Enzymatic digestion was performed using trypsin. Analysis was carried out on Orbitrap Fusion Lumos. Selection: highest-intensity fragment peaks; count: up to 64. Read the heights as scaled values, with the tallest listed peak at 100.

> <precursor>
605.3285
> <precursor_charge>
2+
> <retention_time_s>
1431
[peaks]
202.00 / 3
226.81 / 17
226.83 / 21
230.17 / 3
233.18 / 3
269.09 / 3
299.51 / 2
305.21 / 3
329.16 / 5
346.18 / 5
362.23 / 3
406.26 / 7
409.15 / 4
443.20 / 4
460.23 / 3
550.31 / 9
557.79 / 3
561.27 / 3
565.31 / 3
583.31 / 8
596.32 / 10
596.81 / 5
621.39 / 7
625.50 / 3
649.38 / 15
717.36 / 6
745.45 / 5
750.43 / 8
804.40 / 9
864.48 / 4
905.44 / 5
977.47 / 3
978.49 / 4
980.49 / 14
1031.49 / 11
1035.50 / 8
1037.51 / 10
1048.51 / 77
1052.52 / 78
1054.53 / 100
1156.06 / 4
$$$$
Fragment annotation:
- 346.18: y3 +NGR
- 460.23: y4 +N
- 561.27: y5 +T
- 717.36: y7 +GV
- 804.40: y8 +S
- 406.26: b1 +(+304.21)-T
- 550.31: b3 +SG
- 649.38: b4 +V
- 750.43: b5 +T
- 864.48: b6 +N
- 329.16: y3-NH3
- 443.20: y4-NH3
- 621.39: a4
- 596.32: precursor-H2O 2+
- 596.81: precursor-NH3 2+
- 305.21: intact tag
Peptide: (+304.21)-TSGVTNNGR
ID confidence: firm
Theoretical neutral mass: 1208.6434 Da
Intensity explained: 21%
Cleavages seen: 6 of 8
Termini: one end was not made by the enzyme
Residues the ladder does not order: N7-R9